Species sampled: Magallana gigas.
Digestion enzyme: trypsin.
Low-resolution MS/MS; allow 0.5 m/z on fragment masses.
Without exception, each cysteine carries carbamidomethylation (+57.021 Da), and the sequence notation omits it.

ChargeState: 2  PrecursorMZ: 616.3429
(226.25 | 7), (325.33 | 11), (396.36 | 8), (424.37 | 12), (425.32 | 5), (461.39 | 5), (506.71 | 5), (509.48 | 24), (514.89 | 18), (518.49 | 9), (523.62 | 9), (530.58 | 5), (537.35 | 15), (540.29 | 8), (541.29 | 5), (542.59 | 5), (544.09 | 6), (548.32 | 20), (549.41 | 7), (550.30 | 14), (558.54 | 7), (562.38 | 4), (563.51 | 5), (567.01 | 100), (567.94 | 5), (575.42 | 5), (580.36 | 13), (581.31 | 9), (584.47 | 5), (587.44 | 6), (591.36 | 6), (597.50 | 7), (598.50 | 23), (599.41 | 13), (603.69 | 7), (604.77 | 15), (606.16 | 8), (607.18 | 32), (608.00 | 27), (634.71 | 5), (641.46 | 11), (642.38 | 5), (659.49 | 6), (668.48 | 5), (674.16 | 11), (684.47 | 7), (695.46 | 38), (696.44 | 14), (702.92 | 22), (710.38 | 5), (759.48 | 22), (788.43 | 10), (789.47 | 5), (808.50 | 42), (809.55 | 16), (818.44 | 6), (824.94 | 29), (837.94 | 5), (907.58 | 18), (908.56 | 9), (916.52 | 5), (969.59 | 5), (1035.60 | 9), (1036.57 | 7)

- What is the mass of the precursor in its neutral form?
  1230.671 Da, calculated as (m/z − 1.00728) × 2.

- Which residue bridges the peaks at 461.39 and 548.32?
  A residue mass of 87.03, that of serine (S), matches the observed gap of 86.93.

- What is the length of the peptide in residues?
  Peptide length = 11 residues.

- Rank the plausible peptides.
  VPQVLFSNTAR (confidence 0.99)

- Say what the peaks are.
  y4 461.39, y5 +S 548.32, y6 +F 695.46, y7 +L 808.50, y8 +V 907.58, y9 +Q 1035.60, y9²⁺ 518.49, y10²⁺ +P 567.01, b3 +VPQ 325.33, b4 +V 424.37, b5 +L 537.35, b6 +F 684.47, b9-NH3 969.59, a4 396.36, y9-H2O²⁺ or a5 509.48, prec-H2O²⁺ 607.18, b4 isotope 425.32, y5 isotope 549.41, y6 isotope 696.44, y7 isotope 809.55, y8 isotope 908.56, y9 isotope 1036.57

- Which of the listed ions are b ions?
  b3, b4, b5 and b6.

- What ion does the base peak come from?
  It is y10²⁺ at m/z 567.01: the last 10 residues (PQVLFSNTAR), charge 2+.

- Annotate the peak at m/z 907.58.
  The ion observed at m/z 907.58 is y8. It represents the last 8 residues (VLFSNTAR), charge 1+.